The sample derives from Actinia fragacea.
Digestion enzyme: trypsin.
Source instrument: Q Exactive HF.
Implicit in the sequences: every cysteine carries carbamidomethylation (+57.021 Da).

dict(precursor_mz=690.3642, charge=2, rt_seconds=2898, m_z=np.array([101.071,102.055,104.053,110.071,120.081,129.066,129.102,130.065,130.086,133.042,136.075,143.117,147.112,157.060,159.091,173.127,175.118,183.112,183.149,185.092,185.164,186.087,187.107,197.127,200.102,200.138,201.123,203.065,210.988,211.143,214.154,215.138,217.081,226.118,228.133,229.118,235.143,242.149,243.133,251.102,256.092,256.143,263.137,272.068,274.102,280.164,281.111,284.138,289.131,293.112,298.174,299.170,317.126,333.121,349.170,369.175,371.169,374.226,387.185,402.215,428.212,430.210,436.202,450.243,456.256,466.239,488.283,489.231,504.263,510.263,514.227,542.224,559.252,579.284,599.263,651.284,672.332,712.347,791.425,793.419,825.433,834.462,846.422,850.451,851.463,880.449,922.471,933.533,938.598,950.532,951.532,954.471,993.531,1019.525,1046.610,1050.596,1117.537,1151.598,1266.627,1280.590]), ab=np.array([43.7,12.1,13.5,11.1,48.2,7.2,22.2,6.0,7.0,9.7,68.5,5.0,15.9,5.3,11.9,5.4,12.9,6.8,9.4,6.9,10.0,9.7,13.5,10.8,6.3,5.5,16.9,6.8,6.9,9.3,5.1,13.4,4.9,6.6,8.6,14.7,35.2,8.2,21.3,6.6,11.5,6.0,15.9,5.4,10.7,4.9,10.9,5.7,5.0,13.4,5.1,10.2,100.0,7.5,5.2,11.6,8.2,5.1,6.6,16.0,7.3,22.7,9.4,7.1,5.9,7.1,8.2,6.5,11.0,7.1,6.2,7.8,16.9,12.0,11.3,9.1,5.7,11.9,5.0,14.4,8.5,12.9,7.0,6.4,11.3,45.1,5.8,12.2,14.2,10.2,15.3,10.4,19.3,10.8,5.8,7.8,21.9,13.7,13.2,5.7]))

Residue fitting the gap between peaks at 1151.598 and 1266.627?
Observed difference: 115.029. Matching residue: aspartate (D). Residue mass: 115.027.

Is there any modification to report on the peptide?
No modification to report.

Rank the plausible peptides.
IDGTLSTIEFQR
Est. probability: 0.99
Other candidates: nothing close

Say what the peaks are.
101.071 → imm(Q)
102.055 → imm(E)
120.081 → imm(F)
175.118 → y1
201.123 → a2
229.118 → b2
369.175 → b4-H2O
387.185 → b4
450.243 → y3
579.284 → y4
793.419 → y6
880.449 → y7
993.531 → y8
1151.598 → y10
1266.627 → y11

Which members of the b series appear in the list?
b2 and b4.

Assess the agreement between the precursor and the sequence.
The mass error is +3.3 ppm, as the calculated m/z is 690.3619.

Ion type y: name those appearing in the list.
y1, y3, y4, y6, y7, y8, y10 and y11.